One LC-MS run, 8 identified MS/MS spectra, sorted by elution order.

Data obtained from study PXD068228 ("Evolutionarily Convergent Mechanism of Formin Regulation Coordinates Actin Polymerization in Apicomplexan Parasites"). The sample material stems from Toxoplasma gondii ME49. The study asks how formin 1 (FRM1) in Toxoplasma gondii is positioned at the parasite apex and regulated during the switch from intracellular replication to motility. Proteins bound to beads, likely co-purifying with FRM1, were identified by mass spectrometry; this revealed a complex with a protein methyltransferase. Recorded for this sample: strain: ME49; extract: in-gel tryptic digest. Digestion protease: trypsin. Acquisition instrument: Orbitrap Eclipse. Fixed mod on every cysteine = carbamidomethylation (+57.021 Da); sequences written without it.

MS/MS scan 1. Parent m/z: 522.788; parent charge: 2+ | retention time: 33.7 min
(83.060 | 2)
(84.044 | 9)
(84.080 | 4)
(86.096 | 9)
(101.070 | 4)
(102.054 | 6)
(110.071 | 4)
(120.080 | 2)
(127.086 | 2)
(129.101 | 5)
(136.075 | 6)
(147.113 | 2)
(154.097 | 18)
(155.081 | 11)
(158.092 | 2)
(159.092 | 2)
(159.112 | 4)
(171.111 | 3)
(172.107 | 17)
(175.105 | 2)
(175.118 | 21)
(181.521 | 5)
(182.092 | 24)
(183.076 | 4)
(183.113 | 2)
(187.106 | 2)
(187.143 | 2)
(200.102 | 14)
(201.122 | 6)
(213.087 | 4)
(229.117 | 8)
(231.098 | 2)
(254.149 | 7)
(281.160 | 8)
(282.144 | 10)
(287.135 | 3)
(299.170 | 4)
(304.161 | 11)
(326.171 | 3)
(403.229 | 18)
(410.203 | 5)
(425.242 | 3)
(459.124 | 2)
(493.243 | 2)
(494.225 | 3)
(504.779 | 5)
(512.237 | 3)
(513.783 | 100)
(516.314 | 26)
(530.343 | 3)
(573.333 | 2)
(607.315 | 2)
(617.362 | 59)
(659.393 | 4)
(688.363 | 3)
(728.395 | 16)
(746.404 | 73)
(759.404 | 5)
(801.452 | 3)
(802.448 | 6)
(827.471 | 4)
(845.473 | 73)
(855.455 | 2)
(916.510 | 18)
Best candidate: QAVETLVER, firm, 99%
Theoretical neutral mass: 1043.5611 Da | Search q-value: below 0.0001
Annotated peaks: 84.044 (E-H2O immonium) | 86.096 (L/I immonium) | 101.070 (a1) | 102.054 (E immonium) | 158.092 (y1-NH3) | 171.111 (int AV) | 172.107 (a2) | 175.118 (y1) | 182.092 (b2-H2O) | 183.076 (b2-NH3) | 200.102 (b2) | 201.122 (int VE-CO) | 213.087 (int ET-H2O) | 229.117 (int VE) | 231.098 (int ET) | 281.160 (b3-H2O) | 282.144 (b3-NH3) | 287.135 (y2-NH3) | 299.170 (b3) | 304.161 (y2) | 403.229 (y3) | 410.203 (b4-H2O) | 512.237 (b5-NH3) | 513.783 (prec-H2O^2) | 516.314 (y4) | 617.362 (y5) | 728.395 (y6-H2O) | 746.404 (y6) | 845.473 (y7) | 916.510 (y8)

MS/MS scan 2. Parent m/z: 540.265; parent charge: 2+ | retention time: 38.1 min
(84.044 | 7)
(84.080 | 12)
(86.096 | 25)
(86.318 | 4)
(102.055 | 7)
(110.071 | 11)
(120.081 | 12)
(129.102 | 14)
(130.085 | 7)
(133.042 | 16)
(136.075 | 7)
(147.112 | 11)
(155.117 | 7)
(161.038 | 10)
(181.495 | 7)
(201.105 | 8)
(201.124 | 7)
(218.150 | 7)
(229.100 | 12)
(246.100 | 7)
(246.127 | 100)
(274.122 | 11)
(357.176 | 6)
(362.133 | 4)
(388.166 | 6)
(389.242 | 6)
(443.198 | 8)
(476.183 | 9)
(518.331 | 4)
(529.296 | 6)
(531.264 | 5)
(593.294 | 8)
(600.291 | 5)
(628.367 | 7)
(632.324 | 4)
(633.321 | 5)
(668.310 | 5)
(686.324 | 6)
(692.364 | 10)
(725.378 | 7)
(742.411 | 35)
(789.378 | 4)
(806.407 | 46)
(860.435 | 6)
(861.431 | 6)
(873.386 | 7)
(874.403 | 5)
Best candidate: CINVDM(+15.99)IAK, firm, 99%
Theoretical neutral mass: 1078.5151 Da | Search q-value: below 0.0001
Annotated peaks: 84.080 (K-NH3 immonium) | 86.096 (L/I immonium) | 129.102 (y1-H2O) | 130.085 (y1-NH3) | 133.042 (a1) | 147.112 (y1) | 201.124 (y2-NH3) | 218.150 (y2) | 246.127 (a2) | 274.122 (b2) | 388.166 (b3) | 476.183 (int NVDM(+15.99)) | 529.296 (y5-CH4SO) | 531.264 (prec-H2O^2) | 593.294 (y5) | 628.367 (y6-CH4SO) | 692.364 (y6) | 742.411 (y7-CH4SO) | 789.378 (y7-NH3) | 806.407 (y7)

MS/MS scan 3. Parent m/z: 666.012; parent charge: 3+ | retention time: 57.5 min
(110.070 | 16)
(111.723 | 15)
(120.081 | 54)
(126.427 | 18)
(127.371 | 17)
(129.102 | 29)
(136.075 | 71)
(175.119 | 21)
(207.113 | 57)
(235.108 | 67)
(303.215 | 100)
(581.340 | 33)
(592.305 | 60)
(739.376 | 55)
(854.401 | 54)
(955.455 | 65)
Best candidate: YAILHTTIQTDFSSDKR, good, 90%
Theoretical neutral mass: 1995.0062 Da | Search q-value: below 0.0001
Annotated peaks: 110.070 (H immonium) | 120.081 (F immonium) | 136.075 (Y immonium) | 175.119 (y1) | 207.113 (a2) | 235.108 (b2) | 303.215 (y2) | 592.305 (y5) | 739.376 (y6) | 854.401 (y7) | 955.455 (y8)

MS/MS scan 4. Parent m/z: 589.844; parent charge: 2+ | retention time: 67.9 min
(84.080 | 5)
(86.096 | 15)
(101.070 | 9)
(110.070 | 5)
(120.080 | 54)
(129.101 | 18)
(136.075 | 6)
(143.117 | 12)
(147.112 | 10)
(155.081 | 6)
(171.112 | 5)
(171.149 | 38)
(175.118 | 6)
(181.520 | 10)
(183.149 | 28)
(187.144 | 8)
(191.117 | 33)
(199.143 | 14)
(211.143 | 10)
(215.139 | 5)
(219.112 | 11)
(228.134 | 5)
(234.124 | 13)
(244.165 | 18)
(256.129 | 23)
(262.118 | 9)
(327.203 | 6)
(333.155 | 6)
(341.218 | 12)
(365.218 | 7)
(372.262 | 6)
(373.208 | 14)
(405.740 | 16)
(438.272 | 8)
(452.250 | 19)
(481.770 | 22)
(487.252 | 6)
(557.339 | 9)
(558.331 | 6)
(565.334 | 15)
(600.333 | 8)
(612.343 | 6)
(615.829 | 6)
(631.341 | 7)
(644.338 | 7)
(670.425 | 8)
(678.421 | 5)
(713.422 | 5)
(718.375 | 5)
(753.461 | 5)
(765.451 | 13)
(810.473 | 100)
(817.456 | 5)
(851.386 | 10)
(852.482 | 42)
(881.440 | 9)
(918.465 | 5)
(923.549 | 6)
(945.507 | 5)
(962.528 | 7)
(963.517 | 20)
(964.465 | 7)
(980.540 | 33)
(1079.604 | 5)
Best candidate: VVQSSLLSFAK, firm, 99%
Theoretical neutral mass: 1177.6707 Da | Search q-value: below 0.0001
Annotated peaks: 84.080 (K-NH3 immonium) | 86.096 (L/I immonium) | 101.070 (Q immonium) | 120.080 (F immonium) | 129.101 (y1-H2O) | 147.112 (y1) | 171.149 (a2) | 199.143 (b2) | 327.203 (b3) | 365.218 (y3) | 452.250 (y4) | 481.770 (y9-H2O^2) | 565.334 (y5) | 678.421 (y6) | 765.451 (y7) | 852.482 (y8) | 962.528 (y9-H2O) | 963.517 (y9-NH3) | 980.540 (y9) | 1079.604 (y10)

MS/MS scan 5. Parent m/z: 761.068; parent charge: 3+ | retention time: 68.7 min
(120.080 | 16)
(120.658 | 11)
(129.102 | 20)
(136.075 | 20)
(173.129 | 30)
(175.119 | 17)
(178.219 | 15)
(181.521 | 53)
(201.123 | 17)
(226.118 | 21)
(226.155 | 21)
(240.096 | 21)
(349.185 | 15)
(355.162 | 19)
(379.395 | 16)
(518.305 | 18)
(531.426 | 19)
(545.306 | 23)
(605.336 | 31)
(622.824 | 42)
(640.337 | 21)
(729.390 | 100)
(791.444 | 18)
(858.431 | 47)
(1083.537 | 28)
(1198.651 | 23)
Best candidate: LGLQFPKPSETPQEPSPVSSR, good, 90%
Theoretical neutral mass: 2280.1750 Da | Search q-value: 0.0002
Annotated peaks: 120.080 (F immonium) | 175.119 (y1) | 349.185 (y3) | 355.162 (int PQE) | 545.306 (y5) | 729.390 (y7) | 858.431 (y8) | 1083.537 (y10) | 1198.651 (b11)

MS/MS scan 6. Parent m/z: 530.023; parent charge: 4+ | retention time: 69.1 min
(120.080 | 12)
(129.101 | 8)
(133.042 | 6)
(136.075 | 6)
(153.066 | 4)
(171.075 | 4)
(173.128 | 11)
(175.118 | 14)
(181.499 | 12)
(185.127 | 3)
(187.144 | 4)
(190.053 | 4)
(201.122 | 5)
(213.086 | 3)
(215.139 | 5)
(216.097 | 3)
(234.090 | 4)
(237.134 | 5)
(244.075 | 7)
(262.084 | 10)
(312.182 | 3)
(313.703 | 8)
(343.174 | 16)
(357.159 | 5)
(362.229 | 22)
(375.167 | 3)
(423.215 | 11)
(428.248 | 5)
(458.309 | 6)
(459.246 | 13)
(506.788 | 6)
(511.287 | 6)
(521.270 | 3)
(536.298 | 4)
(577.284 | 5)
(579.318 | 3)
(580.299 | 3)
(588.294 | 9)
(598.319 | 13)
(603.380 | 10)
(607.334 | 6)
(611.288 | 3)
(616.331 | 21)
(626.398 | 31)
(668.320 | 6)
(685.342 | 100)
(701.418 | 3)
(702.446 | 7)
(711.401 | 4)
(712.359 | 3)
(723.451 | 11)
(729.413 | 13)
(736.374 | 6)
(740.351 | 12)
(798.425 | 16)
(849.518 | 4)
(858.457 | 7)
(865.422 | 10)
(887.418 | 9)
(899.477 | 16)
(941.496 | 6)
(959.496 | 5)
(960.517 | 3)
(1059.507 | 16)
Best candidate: KLADTSLETVCTLPEFHR, firm, 99%
Theoretical neutral mass: 2116.0623 Da | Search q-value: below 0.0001
Annotated peaks: 120.080 (F immonium) | 133.042 (C(cam) immonium) | 173.128 (int SL-CO) | 175.118 (y1) | 185.127 (int LA) | 187.144 (int TL-CO) | 201.122 (int SL) | 215.139 (int TL) | 234.090 (int CT-CO) | 244.075 (int CT-H2O) | 262.084 (int CT) | 312.182 (y2) | 343.174 (y5^2) | 357.159 (int CTL-H2O) | 375.167 (int CTL) | 428.248 (b4) | 459.246 (y3) | 511.287 (b5-H2O) | 521.270 (b10-NH3^2) | 588.294 (y4) | 598.319 (b6-H2O) | 616.331 (b6) | 668.320 (y5-NH3) | 685.342 (y5) | 701.418 (a7) | 711.401 (b7-H2O) | 729.413 (b7) | 798.425 (y6) | 858.457 (b8) | 899.477 (y7) | 941.496 (b9-H2O) | 959.496 (b9) | 1059.507 (y8)

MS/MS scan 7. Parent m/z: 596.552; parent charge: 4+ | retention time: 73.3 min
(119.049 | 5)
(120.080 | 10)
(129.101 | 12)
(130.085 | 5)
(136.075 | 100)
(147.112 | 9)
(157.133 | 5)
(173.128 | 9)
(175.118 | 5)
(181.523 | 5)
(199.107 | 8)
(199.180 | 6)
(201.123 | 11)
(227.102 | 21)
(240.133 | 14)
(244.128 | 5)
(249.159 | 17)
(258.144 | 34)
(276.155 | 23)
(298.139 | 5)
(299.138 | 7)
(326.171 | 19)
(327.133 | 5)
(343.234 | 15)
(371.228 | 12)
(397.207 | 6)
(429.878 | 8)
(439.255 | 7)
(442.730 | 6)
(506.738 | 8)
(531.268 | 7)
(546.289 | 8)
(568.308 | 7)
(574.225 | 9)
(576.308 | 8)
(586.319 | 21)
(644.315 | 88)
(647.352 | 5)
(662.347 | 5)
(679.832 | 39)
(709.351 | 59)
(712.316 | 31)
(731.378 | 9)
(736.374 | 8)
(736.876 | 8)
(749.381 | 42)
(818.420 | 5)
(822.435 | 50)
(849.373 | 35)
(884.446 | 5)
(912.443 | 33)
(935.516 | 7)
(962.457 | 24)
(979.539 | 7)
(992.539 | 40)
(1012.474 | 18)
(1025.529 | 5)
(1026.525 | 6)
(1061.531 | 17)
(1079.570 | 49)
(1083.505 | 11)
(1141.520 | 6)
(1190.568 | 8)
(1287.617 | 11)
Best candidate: DKIGTAYYIAPEVLHGTYDEK, firm, 99%
Theoretical neutral mass: 2382.1743 Da | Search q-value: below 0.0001
Annotated peaks: 129.101 (y1-H2O) | 130.085 (y1-NH3) | 136.075 (Y immonium) | 147.112 (y1) | 199.107 (b4-NH3^2) | 227.102 (b2-NH3) | 244.128 (b2) | 258.144 (b5^2) | 276.155 (y2) | 298.139 (int APE) | 299.138 (int YY-CO) | 326.171 (int PEV) | 327.133 (int YY) | 397.207 (b4-NH3) | 429.878 (y11^3) | 439.255 (int PEVL) | 531.268 (y9^2) | 568.308 (b6-H2O) | 586.319 (b6) | 644.315 (y11^2) | 679.832 (y12^2) | 712.316 (y6) | 736.374 (y13^2) | 736.876 (y13^2 isotope) | 749.381 (b7) | 849.373 (y7) | 884.446 (a8) | 912.443 (b8) | 962.457 (y8) | 1025.529 (b9) | 1026.525 (b9 isotope) | 1061.531 (y9) | 1190.568 (y10) | 1287.617 (y11)
Further peaks fit a co-eluting peptide: ISGLIYEEIR (2+), giving 175.118 (y1) | 201.123 (b2) | 371.228 (b4) | 546.289 (y4) | 709.351 (y5) | 822.435 (y6) | 935.516 (y7) | 992.539 (y8) | 1079.570 (y9)

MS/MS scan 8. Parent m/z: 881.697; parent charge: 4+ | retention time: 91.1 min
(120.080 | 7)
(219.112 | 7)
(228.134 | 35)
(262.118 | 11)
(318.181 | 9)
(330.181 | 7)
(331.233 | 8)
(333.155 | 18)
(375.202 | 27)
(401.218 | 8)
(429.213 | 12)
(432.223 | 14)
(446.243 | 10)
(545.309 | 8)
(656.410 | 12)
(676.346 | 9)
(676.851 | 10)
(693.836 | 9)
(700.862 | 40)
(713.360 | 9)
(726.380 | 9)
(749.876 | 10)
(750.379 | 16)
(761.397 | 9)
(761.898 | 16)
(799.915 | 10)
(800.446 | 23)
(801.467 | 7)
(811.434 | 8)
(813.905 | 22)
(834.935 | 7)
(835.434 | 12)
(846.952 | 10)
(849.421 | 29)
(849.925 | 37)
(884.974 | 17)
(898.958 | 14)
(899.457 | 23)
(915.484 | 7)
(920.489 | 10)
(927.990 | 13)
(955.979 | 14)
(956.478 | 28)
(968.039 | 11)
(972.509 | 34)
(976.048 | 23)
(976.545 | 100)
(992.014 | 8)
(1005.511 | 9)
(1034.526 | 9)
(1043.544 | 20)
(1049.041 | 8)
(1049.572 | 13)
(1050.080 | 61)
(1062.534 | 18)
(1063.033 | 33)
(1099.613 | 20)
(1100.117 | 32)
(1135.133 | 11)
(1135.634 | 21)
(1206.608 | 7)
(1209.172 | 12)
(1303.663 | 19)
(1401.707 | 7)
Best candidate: REPSVGSPGHFSFLQAVGGVGGPPYAGDGSPLLASR, good, 90%
Theoretical neutral mass: 3522.7644 Da | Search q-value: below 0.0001
Annotated peaks: 120.080 (F immonium) | 228.134 (int AVG) | 429.213 (int PPYA) | 656.410 (y6) | 700.862 (y14^2) | 713.360 (b7) | 749.876 (b14^2) | 750.379 (b14^2 isotope) | 813.905 (b15^2) | 849.421 (b16^2) | 849.925 (b16^2 isotope) | 898.958 (b17^2) | 899.457 (b17^2 isotope) | 915.484 (y9) | 955.979 (b19^2) | 956.478 (b19^2 isotope) | 972.509 (y10) | 1005.511 (b20^2) | 1043.544 (y11) | 1062.534 (b22^2) | 1063.033 (b22^2 isotope) | 1206.608 (y12) | 1303.663 (y13)